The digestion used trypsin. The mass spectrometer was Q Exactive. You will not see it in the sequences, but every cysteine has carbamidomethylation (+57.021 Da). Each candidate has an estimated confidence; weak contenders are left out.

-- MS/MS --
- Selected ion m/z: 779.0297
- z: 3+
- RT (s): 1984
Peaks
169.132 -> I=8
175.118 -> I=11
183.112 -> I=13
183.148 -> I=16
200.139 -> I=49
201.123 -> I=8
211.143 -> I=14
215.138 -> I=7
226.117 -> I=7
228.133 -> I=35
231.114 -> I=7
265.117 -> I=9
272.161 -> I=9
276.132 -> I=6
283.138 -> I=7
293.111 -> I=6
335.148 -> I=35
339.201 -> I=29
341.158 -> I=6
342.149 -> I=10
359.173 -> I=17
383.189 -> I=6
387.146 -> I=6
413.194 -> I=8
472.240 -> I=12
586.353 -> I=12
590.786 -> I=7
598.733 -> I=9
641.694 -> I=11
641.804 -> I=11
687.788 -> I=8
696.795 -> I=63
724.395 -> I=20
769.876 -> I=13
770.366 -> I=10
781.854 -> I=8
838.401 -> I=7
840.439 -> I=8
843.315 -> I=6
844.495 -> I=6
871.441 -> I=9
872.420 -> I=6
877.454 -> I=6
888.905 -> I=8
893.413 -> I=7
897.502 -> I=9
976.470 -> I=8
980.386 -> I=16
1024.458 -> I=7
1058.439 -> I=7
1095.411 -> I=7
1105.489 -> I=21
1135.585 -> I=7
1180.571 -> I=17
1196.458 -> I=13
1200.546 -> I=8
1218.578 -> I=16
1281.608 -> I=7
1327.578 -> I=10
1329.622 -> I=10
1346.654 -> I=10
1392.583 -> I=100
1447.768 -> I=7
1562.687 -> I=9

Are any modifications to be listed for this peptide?
No modifications to list.

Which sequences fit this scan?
{"NLMAETLGIPVTDHTYEDCR": 0.99}

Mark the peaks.
y1 = 175.118, y2 = 335.148, y7 = 980.386, y8 = 1095.411, y9 = 1196.458, y9++ = 598.733, y11 = 1392.583, y11++ = 696.795, y13 = 1562.687, y13++ = 781.854, y15++ = 888.905, b2 = 228.133, b3 = 359.173, y11-H2O++ = 687.788, b3-H2O = 341.158, b3-NH3 = 342.149, a2 = 200.139, int(VT-H2O) = 183.112, int(IP-CO) = 183.148, int(VT) = 201.123, int(IP) = 211.143, int(TL) = 215.138, int(TY) = 265.117, int(TLG) = 272.161, int(YE) = 293.111

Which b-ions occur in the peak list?
b2 and b3.